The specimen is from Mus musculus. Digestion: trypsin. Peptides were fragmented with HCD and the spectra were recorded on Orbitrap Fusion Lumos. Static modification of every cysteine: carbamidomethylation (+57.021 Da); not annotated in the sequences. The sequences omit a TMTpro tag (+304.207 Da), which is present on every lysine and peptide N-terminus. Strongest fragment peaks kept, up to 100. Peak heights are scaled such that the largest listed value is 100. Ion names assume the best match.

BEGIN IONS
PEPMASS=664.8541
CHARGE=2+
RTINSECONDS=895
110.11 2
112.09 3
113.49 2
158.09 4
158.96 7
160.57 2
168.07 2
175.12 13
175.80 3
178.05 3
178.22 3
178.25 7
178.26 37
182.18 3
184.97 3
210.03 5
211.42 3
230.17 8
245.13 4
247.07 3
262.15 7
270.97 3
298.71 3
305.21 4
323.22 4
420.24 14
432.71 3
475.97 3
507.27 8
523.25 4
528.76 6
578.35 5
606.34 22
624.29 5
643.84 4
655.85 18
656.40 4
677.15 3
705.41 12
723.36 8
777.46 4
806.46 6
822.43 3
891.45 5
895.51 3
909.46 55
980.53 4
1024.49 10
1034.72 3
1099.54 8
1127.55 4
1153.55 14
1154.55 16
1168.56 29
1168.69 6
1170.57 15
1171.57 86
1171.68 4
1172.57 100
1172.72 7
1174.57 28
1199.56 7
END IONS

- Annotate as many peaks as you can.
  112.09 (R-17 immonium); 158.09 (y1-17); 175.12 (y1); 245.13 (y2-17); 262.15 (y2); 305.21 (tag ion); 420.24 (b1); 507.27 (b2); 523.25 (y5); 578.35 (a3); 606.34 (b3); 624.29 (y6); 655.85 (precursor-18^2+); 705.41 (b4); 723.36 (y7); 806.46 (b5); 822.43 (y8); 891.45 (y9-18); 909.46 (y9); 980.53 (b7)

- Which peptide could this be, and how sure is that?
  DSVVTSSSSR
Match confidence: high
Lower-ranked matches: none found

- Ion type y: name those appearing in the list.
  y1, y2, y5, y6, y7, y8 and y9.

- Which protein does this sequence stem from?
  Nidogen-2 (Nid2, O88322), residues 697 to 706; it is shared, with other genes numbering 1.

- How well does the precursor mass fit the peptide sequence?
  Error in ppm: +2.4 (calculated m/z 664.8525).